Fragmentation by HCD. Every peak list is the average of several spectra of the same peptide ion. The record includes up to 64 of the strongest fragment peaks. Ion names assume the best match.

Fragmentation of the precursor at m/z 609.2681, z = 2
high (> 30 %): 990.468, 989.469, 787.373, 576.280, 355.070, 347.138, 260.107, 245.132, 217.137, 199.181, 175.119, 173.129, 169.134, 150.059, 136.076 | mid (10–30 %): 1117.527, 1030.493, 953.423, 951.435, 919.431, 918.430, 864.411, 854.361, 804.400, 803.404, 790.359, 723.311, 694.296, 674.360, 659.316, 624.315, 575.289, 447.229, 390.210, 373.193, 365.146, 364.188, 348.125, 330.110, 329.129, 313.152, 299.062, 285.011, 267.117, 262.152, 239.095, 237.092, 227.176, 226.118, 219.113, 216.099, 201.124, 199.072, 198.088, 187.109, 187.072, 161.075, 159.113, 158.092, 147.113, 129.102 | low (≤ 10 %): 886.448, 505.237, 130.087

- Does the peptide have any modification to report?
  Yes. Modification list: oxidation on M5.

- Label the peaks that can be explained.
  [(136.076, "imm. Y"), (158.092, "y1-NH3"), (173.129, "a2"), (175.119, "y1"), (201.124, "b2"), (364.188, "b3"), (390.210, "y4"), (505.237, "y5"), (576.280, "y6"), (659.316, "y7-CH4SO"), (723.311, "y7"), (790.359, "y8-CH4SO"), (953.423, "y9-CH4SO")]

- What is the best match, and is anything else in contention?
  SIYMM[Oxidation]ADSGAR (confidence 95%)